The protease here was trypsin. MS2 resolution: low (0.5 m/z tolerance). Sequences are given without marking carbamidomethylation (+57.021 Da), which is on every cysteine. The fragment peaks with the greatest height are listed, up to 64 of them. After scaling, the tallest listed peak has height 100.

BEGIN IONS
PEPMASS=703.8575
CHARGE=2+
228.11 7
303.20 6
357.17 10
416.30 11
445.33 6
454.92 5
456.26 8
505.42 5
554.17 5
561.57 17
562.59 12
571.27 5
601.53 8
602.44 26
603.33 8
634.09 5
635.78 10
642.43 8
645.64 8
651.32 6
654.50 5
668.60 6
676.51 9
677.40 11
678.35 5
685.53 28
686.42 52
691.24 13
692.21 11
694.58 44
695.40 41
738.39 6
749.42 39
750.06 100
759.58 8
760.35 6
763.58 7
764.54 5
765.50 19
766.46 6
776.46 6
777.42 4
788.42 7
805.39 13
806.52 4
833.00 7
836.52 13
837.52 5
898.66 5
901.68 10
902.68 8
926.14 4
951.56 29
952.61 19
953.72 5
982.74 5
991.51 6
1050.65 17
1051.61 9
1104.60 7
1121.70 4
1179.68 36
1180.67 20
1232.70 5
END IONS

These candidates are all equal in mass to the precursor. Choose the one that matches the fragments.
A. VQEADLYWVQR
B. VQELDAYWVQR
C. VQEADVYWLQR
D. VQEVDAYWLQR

D (VQEVDAYWLQR). Per candidate, the matched b and y ions number 8 for A, 8 for B, 14 for C and 18 for D.

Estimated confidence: almost certain, 99%
Ions assigned: 303.20 [y2], 416.30 [y3], 602.44 [y4], 765.50 [y5], 836.52 [y6], 951.56 [y7], 1050.65 [y8], 1179.68 [y9], 654.50 [y10^2], 228.11 [b2], 357.17 [b3], 456.26 [b4], 571.27 [b5], 642.43 [b6], 805.39 [b7], 991.51 [b8], 1104.60 [b9], 1232.70 [b10], 788.42 [b7-NH3], 694.58 [precursor-H2O^2], 603.33 [y4 M+1], 766.46 [y5 M+1], 806.52 [b7 M+1], 837.52 [y6 M+1], 952.61 [y7 M+1], 1051.61 [y8 M+1], 1180.67 [y9 M+1]